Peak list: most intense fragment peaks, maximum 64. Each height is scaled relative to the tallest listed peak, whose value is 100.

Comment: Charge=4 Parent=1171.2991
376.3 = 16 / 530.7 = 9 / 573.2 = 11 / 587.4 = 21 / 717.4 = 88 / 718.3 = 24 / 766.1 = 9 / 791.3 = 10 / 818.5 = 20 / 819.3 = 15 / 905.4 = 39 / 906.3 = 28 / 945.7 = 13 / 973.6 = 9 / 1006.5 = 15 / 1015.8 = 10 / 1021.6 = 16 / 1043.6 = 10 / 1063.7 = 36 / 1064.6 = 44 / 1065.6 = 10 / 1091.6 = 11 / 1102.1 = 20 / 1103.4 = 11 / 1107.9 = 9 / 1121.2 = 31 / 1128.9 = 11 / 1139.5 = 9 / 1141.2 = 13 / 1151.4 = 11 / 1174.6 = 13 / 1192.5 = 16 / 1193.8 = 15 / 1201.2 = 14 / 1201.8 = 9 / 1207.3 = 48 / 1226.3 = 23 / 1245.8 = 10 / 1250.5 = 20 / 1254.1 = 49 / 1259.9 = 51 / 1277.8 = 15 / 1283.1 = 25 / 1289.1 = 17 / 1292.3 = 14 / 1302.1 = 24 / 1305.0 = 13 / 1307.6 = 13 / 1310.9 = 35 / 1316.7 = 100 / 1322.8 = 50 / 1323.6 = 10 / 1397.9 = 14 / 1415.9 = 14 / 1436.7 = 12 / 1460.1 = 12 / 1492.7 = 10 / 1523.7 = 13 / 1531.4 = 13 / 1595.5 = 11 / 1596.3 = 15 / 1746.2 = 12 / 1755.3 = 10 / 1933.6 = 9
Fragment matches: 376.3 (y1 +K[+229.1629]), 717.4 (y4 +PED), 818.5 (y5 +T), 905.4 (y6 +S), 1006.5 (y7 +T), 1063.7 (y8 +G), 1192.5 (y9 +E), 1492.7 (y12 +NGE), 587.4 (b1 +[+229.1629]-K[+229.1629]), 1193.8 (b16(2+)), 1531.4 (b22(2+)), 1595.5 (b23(2+) +Q), 1102.1 (b24(3+) +N), 1121.2 (b25(3+) +G), 1207.3 (b27(3+) +EE), 1259.9 (b29(3+) +GT), 1397.9 (b33(3+)), 1174.6 (y9-H2O), 1139.5 (y19-H2O(2+)), 1043.6 (b5-NH3), 718.3 (y4 13C), 906.3 (y6 13C)
Interpretation: [+229.1629]-K[+229.1629]DDENIPM[+15.9949]ETEETHLEETTESQQNGEEGTSTPEDK[+229.1629] selected as M+1 85%
Chemical formula: C183[13C]12H309N46[15N]3O81S
Calculated monoisotopic mass: 4680.1601 Da
Explained intensity: 42%
Protein: SWI/SNF-related matrix-associated actin-dependent regulator of chromatin subfamily E member 1 (SMARCE1, Q969G3)
Species: Homo sapiens
Observed mass: 4681.167 Da (M+1 peak)

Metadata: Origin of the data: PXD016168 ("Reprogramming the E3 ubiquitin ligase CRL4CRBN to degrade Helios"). Organism: Homo sapiens. Sample conditions: run type: fraction series; strain: Jurkat; material: cells; health: T-cell acute lymphoblastic leukemia cell line; time: 4 hours; tmt channels: vehicle (DMSO) x3, ALV1 1 µM, ALV2 1 µM; fraction: 1. The proteins underwent trypsin digestion. Precursors were fragmented using CID; instrument: Orbitrap Fusion Lumos. Fragment tolerance: 0.5 m/z.